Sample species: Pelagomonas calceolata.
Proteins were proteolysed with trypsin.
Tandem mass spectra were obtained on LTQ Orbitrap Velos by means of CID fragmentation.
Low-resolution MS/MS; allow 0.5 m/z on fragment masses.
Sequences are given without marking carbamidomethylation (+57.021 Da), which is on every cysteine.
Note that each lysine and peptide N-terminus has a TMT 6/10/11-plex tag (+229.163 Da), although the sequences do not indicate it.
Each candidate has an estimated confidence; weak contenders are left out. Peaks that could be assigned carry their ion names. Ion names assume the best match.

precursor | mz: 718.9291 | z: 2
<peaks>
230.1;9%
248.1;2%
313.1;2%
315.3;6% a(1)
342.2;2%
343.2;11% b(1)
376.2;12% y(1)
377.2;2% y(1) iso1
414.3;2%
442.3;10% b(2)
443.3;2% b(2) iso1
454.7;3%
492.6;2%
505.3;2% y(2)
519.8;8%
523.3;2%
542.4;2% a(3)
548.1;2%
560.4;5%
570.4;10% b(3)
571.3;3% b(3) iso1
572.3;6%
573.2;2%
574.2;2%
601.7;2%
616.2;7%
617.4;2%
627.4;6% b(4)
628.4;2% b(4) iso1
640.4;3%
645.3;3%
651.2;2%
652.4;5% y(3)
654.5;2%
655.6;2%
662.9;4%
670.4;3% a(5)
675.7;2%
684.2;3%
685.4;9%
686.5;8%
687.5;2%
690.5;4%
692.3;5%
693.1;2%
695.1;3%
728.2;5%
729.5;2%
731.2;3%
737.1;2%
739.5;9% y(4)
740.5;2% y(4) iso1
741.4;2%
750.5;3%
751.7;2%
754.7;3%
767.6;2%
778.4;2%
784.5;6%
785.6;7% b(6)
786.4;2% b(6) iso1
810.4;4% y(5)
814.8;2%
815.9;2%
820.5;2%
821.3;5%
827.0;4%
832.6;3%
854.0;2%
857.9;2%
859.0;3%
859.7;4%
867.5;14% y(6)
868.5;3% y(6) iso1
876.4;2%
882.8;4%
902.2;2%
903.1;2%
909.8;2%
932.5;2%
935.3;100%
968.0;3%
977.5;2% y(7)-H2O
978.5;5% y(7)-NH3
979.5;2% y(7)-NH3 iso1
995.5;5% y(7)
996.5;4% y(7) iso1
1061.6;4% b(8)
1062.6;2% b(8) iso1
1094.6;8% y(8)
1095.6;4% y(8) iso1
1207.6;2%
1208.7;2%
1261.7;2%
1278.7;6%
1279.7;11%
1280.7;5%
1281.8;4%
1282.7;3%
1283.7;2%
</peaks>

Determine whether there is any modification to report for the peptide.
No, none to report.

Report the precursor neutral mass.
The calculation (m/z − 1.00728) × 2 returns 1435.844 Da.

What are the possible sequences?
LVQGASFEK - near certain

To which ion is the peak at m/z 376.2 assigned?
The m/z 376.2 peak is y(1), meaning the last residue (K), charge 1+.

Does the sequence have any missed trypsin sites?
It has none.

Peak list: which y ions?
y1, y2, y3, y4, y5, y6, y7 and y8.

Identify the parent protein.
Sulfotransferase domain-containing protein (PCAL00307_LOCUS19608, A0A7S4EC63), residues 296 to 304.